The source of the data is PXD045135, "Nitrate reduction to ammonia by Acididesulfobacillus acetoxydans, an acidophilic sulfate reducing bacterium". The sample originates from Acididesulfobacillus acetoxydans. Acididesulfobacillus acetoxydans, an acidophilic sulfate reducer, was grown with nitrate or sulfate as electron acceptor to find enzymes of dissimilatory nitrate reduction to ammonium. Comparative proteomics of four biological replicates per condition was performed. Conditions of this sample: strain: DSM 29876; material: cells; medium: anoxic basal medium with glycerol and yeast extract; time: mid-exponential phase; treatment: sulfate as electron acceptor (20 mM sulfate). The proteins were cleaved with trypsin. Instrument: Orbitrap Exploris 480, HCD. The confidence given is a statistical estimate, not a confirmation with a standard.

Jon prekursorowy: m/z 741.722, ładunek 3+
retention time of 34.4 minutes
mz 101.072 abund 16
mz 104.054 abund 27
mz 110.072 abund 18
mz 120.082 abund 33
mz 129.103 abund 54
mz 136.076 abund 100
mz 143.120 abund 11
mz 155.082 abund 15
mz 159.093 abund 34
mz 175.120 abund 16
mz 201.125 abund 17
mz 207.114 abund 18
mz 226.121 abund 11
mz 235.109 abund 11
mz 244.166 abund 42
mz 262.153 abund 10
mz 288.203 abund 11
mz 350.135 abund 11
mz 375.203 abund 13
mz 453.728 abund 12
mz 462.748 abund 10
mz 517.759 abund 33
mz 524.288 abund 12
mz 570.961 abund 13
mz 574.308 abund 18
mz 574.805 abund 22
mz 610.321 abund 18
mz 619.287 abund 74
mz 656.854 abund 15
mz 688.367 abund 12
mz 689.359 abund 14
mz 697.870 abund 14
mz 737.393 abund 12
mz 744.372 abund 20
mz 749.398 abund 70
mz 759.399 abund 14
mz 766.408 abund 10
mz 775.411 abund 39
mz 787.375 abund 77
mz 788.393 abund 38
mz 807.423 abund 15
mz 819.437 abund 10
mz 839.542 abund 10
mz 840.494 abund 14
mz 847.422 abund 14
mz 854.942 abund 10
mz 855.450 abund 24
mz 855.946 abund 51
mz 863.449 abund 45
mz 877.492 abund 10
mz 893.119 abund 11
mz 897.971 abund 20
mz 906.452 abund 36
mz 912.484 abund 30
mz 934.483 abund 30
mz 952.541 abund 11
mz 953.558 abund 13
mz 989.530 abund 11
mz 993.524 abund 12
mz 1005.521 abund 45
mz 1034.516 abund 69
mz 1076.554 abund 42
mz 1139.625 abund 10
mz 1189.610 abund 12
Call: SFVRDVAMQIAAANPQYVSR
Match confidence: 99%
Modified residues: none | Calculated mass: 2222.1266 Da | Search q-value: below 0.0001 | From protein: Elongation factor Ts (tsf, A0A8S0WQD7) | Protein's organism: Acididesulfobacillus acetoxydans | Residues whose order the peaks leave open: S1-F2, V3-A7, P15-Q16, Y17-V18
Fragment matches:
101.072 → imm(Q)
104.054 → imm(M)
120.082 → imm(F)
136.076 → imm(Y)
175.120 → y1
207.114 → a2
226.121 → int. PQ
235.109 → b2
262.153 → y2
375.203 → y6^2
453.728 → b8^2
517.759 → b9^2
524.288 → y4
574.308 → b10^2
574.805 → b10^2 13C
749.398 → y6
775.411 → b7
863.449 → y7
906.452 → b8
934.483 → y8
1005.521 → y9
1034.516 → b9
1076.554 → y10